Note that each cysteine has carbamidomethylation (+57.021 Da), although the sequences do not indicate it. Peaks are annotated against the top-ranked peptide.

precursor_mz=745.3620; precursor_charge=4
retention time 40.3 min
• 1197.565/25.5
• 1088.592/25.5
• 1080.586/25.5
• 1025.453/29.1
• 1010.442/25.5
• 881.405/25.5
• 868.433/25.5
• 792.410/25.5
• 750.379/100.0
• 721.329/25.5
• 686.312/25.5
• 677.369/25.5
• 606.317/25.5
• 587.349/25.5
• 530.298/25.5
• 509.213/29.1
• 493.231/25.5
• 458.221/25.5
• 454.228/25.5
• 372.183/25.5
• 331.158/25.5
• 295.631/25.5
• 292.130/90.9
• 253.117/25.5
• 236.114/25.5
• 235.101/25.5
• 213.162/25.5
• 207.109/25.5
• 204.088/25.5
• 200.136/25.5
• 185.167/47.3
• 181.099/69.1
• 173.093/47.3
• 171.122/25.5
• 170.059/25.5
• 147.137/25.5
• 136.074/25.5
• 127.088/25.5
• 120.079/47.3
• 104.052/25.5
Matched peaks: y(4) = 530.298; y(6) = 750.379; y(7) = 881.405; y(9) = 1025.453; y(11) = 1197.565; b(2) = 213.162; b(10) = 1080.586; b(9)-H2O^2+ = 458.221; a(2) = 185.167; int. AATS = 331.158; immonium M = 104.052; immonium F = 120.079; immonium Y = 136.074
Match: LVNANNHGLFAATSGAATAGDGSMGYNQIR - 0.60
Precursor neutral mass: 2977.419 Da

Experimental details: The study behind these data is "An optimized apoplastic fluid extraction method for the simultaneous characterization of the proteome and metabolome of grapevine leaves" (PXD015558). Sampled organism(s): Vitis vinifera. The sample: material: leaf apoplastic fluid; extract: apoplastic proteins, methanol/ammonium acetate precipitated, in-gel trypsin digest. The proteins were cleaved with trypsin. Spectrometer: TripleTOF 6600.